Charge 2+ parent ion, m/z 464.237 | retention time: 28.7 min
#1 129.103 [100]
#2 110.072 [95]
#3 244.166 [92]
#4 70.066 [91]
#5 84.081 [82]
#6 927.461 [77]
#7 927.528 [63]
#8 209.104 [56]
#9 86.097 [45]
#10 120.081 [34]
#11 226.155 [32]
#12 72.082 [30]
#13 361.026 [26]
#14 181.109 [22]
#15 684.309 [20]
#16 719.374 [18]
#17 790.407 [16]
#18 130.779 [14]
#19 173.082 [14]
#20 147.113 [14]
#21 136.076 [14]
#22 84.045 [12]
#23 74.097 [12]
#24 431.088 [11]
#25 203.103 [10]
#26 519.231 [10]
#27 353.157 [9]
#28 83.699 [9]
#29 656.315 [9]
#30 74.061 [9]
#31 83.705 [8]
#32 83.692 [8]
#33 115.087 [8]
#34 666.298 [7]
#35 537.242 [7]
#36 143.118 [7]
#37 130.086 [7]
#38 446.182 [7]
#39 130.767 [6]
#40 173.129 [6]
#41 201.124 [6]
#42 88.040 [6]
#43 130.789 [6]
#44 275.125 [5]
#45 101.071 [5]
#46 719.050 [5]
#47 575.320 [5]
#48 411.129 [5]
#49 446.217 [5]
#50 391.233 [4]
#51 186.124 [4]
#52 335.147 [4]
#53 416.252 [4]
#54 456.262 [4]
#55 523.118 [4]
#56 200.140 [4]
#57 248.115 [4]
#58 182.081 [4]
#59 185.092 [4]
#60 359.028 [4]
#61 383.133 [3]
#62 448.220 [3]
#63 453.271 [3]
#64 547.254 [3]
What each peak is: 70.066 -> imm(P) | 84.081 -> imm(K-NH3) | 110.072 -> imm(H) | 120.081 -> imm(F) | 129.103 -> y1-H2O | 130.086 -> y1-NH3 | 147.113 -> y1 | 181.109 -> a2 | 185.092 -> SP internal | 209.104 -> b2 | 226.155 -> y2-H2O | 244.166 -> y2 | 248.115 -> b3-H2O | 335.147 -> b4-H2O | 353.157 -> b4 | 391.233 -> y3 | 519.231 -> b6-H2O | 537.242 -> b6 | 575.320 -> y5 | 656.315 -> a7 | 666.298 -> b7-H2O | 684.309 -> b7 | 719.374 -> y7 | 790.407 -> y8
Potential peptides:
#1 HAGSPSFPK [99%]
Modified residues: none
Molecular formula: C42H62N12O12
Monoisotopic mass: 926.4610 Da
Backbone bonds with an ion: 6 of 8
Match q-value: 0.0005
Observed mass: 926.459 Da

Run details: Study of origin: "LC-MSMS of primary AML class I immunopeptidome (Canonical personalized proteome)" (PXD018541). The sample was obtained from Homo sapiens. The sample: material: leukemic blasts; clinical group: acute myeloid leukemia; extract: MHC class I peptides. The samples were not digested with a protease. Instrument for these spectra: Q Exactive HF.